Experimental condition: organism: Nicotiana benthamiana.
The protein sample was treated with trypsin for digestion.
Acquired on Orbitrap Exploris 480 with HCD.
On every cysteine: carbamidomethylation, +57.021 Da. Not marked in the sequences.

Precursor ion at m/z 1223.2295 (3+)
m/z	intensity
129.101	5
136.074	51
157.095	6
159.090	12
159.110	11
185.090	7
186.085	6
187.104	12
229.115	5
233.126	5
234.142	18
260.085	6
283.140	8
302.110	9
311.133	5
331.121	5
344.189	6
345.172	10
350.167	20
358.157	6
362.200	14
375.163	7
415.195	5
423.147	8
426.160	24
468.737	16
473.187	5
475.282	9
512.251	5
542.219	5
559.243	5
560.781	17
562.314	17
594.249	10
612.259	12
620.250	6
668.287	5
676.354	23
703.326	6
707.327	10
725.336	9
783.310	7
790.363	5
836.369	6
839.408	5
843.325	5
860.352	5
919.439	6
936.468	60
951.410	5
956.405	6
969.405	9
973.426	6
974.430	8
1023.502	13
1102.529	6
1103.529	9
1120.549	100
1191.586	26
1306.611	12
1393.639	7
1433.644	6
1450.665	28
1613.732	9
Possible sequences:
- SVYFDLEDLGNTTGQWDLYGSDAPSPYNSLQSK	very strong
Molecular formula: C163H235N39O58 | Error: +0.8 ppm | Explained intensity: 90% | Cleavages seen: 19 of 32 | Precursor neutral mass: 3666.667 Da
Peak annotations:
129.101 y(1)-18
136.074 immonium Y
157.095 int PS-28
159.090 immonium W
159.110 a(2)
185.090 int PS
186.085 int GQ
187.104 b(2)
229.115 int DL
234.142 y(2)
260.085 int GSD
283.140 int YF-28
302.110 int WD
311.133 int YF
331.121 int GSDA
344.189 y(3)-18
345.172 y(3)-17
350.167 b(3)
358.157 int DLE
362.200 y(3)
375.163 int PYN
415.195 int WDL
423.147 int YGSD
426.160 int YFD
468.737 y(8)^2+
475.282 y(4)
512.251 y(9)^2+
559.243 int PSPYN
560.781 y(10)^2+
562.314 y(5)
594.249 b(5)-18
612.259 b(5)
676.354 y(6)
707.327 b(6)-18
725.336 b(6)
836.369 b(7)-18
839.408 y(7)
919.439 y(8)-17
936.468 y(8)
969.405 b(8)
1023.502 y(9)
1102.529 y(10)-18
1103.529 y(10)-17
1120.549 y(10)
1191.586 y(11)
1306.611 y(12)
1393.639 y(13)
1433.644 y(14)-17
1450.665 y(14)
1613.732 y(15)